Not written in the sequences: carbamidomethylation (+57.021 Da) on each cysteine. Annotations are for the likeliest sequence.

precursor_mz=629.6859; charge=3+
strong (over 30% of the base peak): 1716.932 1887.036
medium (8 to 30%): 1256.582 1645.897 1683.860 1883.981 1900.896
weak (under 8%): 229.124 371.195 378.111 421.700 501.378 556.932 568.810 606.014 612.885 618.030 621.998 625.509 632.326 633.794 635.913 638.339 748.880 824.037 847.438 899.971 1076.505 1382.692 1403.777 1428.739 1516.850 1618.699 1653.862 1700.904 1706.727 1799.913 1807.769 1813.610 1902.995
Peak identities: 1716.932 y15 | 1887.036 parent | 1645.897 y14 | 1516.850 y13 | 1403.777 y12 | 371.195 b4 | 501.378 y4
First choice: AVAELENVKSESELLKK
Probability correct: 90%
Alternatives: none close
Modified residues: none | Bonds covered: 5 of 16 | Protein match: Centrosomal protein of 135 kDa (Cep135, Q6P5D4) | Location: 1005-1021 | Taxon: Mus musculus

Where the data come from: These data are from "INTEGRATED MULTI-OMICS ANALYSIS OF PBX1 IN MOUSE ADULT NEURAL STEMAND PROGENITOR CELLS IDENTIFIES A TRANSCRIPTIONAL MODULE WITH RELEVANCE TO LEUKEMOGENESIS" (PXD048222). Organism of origin: Mus musculus. Proteolysis: trypsin. Data acquired on timsTOF Pro 2. Fragment m/z values are singly charged equivalents where a charge could be assigned, and as recorded otherwise.